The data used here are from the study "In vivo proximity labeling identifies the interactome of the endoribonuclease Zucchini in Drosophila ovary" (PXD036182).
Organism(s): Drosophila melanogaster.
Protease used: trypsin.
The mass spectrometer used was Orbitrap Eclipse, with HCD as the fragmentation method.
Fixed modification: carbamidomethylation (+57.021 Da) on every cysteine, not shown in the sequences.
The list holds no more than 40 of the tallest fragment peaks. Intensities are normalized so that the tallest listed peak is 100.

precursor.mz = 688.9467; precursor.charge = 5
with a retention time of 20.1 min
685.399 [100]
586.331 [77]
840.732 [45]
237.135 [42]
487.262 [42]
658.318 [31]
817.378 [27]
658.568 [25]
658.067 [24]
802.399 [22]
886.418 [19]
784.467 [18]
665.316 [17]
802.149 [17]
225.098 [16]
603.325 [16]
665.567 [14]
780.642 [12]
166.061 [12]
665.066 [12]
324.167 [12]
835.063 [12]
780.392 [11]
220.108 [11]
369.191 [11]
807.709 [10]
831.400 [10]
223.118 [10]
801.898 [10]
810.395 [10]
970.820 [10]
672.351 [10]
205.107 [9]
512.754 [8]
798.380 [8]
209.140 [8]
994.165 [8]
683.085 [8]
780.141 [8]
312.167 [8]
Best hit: VHSHACIGGTNVREDARILESGCHVVVGTPGR (0.90)
Modifications: only the fixed ones
Chemical formula: C142H234N50O46S2
Monoisotopic mass: 3439.6950 Da
Cleavages seen: 9 of 31
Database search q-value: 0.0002
Explained peaks: a2 at 209.140, internal HS at 225.098, b2 at 237.135, y3-NH3 at 312.167, b3 at 324.167, y5 at 487.262, y6 at 586.331, y17^3 at 603.325, y7 at 685.399, y8 at 784.467, b15^2 at 817.378, b23^3 at 840.732, b24^3 at 886.418, y28^3 at 994.165